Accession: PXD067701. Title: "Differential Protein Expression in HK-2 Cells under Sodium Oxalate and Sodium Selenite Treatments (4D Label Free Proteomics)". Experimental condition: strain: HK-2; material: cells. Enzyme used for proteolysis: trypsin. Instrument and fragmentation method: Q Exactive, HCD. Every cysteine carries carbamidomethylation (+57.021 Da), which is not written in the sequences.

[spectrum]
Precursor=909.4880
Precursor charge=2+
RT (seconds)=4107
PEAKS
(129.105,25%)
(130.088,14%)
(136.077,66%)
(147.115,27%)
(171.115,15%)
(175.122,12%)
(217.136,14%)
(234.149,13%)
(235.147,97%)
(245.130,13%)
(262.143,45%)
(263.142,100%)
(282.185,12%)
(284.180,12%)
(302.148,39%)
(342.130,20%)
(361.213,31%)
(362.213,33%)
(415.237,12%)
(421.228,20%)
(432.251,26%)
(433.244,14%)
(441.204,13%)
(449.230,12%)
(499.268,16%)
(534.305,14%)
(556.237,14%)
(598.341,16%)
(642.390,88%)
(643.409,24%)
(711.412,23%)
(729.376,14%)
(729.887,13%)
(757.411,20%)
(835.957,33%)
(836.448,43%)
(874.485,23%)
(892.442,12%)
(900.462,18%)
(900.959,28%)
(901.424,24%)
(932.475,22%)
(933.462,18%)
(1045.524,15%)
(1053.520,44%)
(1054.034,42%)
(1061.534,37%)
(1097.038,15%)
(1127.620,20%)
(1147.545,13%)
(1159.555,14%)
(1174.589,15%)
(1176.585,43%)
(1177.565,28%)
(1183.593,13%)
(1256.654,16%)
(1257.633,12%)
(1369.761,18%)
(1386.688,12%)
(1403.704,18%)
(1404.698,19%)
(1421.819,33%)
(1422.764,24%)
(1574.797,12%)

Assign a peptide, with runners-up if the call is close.
FPGFLENQKDPLAVDK
Match confidence: 0.99

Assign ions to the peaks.
129.105: y1-18
130.088: y1-17
147.115: y1
217.136: a2
245.130: b2
262.143: y2
282.185: PLA internal
302.148: b3
361.213: y3
415.237: PGFL internal
421.228: a4
432.251: y4
449.230: b4
642.390: y6
729.376: b13^2
757.411: y7
835.957: y15^2
836.448: b15^2
900.462: prec-18^2
900.959: prec-17^2
933.462: b8
1061.534: b9
1127.620: y10
1159.555: b10-17
1176.585: b10
1256.654: y11
1369.761: y12
1386.688: b12

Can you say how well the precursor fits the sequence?
The m/z calculates to 909.4753, so the error is +14.0 ppm.

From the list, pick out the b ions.
b2, b3, b4, b8, b9, b10, b12, b13 and b15.

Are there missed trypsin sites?
Uncut after K9; total 1.

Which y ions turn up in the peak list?
y1, y2, y3, y4, y6, y7, y10, y11, y12 and y15.